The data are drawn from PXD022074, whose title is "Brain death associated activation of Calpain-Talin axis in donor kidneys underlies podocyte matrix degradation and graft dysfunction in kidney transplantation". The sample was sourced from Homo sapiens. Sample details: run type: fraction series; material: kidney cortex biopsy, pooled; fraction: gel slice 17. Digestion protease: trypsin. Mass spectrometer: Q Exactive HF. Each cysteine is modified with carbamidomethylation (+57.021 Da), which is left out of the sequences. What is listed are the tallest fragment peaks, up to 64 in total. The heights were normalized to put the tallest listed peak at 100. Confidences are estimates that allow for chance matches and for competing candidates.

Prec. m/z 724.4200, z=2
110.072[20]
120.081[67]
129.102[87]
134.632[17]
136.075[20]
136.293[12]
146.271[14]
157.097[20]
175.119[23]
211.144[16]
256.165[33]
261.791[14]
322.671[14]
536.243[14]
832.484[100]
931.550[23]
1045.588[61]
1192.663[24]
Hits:
1. GVVFNVTTVDLKR [very strong, 99%]
Elemental formula: C65H110N18O19 | Calculated monoisotopic mass: 1446.8195 Da | Precursor mass error: +4.1 ppm | Source protein: Chloride intracellular channel protein 5 (CLIC5, Q9NZA1) | Protein positions: 205-217 | Neutral mass: 1446.825 Da | Order not fixed by the main ion series: G1-V2, T7-K12
Ion assignments: 120.081 is Imm-F; 129.102 is a2; 157.097 is b2; 175.119 is y1; 256.165 is b3; 832.484 is y7; 931.550 is y8; 1045.588 is y9; 1192.663 is y10